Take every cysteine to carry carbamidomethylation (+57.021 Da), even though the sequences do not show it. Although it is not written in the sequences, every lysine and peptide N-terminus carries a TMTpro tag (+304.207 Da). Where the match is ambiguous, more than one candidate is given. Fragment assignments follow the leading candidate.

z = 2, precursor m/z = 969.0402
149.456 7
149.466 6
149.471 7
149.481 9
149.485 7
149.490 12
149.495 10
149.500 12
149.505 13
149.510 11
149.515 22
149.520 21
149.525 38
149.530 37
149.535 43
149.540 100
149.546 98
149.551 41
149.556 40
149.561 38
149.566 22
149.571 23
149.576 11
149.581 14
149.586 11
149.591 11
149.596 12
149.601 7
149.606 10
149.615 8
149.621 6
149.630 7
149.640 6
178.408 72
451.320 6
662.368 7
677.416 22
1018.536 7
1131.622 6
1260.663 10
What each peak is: 451.32 is y1 +K, 677.42 is y3 +PE, 662.37 is b3 +EVE, 1018.54 is b6 +LNE, 1131.62 is b7 +L, 1260.66 is b8 +E
Assignment: EVELNELEPEK
How sure: 90%
Modified residues: only the fixed ones; Formula: C73[13C]14H143N15[15N]4O29; Theoretical neutral mass: 1936.0650 Da; Error: +0.4 ppm; Bonds covered: 5 of 10; Precursor neutral mass: 1936.066 Da

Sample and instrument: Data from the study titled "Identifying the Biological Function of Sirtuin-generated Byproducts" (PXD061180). Source organism: Homo sapiens. Experimental condition: strain: HCT116; material: cell lysate; extract: soluble fraction after 48-58 °C heat gradient; multiplexed treatments: water control, O-acetyl-ADP-ribose, ADP-ribose, nicotinamide, NAD, AMP (1 mM each). Digestion protease: trypsin. The instrument in this experiment was Orbitrap Fusion Lumos; ions were fragmented by HCD.